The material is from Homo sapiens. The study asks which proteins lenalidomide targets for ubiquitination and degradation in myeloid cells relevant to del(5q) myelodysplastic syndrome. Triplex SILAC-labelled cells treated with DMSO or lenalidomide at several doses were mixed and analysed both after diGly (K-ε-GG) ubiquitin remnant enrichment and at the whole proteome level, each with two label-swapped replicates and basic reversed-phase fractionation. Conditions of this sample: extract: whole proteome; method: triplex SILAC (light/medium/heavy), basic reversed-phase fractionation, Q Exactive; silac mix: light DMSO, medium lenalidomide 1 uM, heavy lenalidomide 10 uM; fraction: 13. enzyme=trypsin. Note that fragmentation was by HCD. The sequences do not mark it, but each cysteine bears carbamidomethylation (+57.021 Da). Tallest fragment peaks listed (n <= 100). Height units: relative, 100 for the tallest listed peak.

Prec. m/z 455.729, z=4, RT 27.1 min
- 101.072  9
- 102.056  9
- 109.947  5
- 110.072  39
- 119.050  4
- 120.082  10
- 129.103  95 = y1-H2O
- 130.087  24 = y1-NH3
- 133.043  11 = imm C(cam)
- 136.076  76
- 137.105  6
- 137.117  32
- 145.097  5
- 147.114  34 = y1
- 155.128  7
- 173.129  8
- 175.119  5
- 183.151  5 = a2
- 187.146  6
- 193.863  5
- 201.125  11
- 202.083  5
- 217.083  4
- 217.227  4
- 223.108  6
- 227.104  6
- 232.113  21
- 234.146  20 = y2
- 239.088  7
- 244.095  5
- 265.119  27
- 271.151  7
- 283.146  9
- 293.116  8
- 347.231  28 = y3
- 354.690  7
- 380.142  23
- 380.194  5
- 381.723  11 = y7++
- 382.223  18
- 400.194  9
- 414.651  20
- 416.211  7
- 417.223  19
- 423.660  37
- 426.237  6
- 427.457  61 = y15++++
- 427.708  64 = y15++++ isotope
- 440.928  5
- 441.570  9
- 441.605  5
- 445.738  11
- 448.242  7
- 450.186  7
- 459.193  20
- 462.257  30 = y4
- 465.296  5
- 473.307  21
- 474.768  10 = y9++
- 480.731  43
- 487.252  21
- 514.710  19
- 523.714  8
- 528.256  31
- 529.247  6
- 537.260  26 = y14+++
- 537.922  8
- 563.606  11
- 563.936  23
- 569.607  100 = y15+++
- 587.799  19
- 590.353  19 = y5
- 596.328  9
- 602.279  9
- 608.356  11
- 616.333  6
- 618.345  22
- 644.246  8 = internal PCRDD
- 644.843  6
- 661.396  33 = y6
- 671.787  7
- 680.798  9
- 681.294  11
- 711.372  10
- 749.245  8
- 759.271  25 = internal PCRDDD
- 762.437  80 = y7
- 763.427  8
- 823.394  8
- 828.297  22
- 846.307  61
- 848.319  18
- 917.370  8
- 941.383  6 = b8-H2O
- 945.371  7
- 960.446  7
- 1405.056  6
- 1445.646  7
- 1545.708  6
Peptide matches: {"LPCRDDDSVTAKDLSK": 0.99}
Protein: ARF GTPase-activating protein GIT2 (GIT2, Q14161)
Position in protein: 120-135
Protein's organism: Homo sapiens
Precursor neutral mass: 1818.887 Da
Stretches of unproven order: C3-D7, S8-V9